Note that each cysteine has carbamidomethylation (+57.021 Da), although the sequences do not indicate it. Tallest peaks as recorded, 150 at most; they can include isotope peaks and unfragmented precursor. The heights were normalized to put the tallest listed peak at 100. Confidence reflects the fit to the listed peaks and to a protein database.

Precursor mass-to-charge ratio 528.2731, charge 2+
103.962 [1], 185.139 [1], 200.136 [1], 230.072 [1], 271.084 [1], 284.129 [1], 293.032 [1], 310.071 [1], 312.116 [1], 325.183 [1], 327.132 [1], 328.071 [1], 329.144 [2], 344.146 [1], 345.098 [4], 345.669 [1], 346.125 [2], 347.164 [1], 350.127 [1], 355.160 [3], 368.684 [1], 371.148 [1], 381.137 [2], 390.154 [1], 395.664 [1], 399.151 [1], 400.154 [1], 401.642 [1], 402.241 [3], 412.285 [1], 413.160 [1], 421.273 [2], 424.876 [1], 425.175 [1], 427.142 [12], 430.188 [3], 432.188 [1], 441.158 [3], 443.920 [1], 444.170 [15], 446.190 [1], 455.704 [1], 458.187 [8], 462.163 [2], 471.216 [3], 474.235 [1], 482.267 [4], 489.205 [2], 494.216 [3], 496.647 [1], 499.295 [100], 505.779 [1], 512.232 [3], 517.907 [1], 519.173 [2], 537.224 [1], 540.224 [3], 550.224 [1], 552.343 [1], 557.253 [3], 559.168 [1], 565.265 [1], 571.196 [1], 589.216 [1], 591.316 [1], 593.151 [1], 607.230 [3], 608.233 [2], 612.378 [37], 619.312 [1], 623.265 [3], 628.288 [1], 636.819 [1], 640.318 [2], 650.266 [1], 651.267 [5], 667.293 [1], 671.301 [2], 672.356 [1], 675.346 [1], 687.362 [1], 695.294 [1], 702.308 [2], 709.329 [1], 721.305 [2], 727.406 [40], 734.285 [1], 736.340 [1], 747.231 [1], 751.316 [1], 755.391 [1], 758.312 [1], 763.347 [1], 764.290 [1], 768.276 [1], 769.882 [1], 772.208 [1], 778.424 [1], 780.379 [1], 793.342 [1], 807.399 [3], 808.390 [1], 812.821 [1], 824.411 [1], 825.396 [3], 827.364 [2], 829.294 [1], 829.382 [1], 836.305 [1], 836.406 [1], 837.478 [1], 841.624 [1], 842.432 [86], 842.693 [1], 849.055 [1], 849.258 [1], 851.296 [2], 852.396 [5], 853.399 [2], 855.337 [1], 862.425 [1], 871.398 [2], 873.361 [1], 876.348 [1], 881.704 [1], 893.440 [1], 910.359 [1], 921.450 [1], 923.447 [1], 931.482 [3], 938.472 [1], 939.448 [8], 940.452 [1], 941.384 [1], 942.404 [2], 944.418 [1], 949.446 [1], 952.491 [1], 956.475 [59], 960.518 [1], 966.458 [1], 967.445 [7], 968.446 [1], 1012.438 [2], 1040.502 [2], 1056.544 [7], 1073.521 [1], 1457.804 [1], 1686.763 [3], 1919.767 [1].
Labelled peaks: b3-NH3 (312.116), int IPN (325.183), b3 (329.144), int DDI (344.146), y3 (402.241), b4-NH3 (427.142), b4 (444.170), int NDDI (458.187), y4-NH3 (482.267), y4 (499.295), b5-NH3 (540.224), b5 (557.253), y5 (612.378), y6 (727.406), b7-NH3 (751.316), y7 (842.432), y8-H2O (938.472), y8-NH3 (939.448), y8-NH3 iso1 (940.452), y8 (956.475)
Candidates:
1) VNDDIPNIR 0.99
PTMs: none; Calculated mass: 1054.5407 Da; Cleavages seen: 6 of 8; Observed mass: 1054.532 Da

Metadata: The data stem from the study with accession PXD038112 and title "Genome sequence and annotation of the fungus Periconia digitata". Organism(s): Periconia digitata. Experimental condition: strain: Y3 (CNCM I-4278); material: mycelium. Protease used: trypsin. Acquisition was done on timsTOF Pro.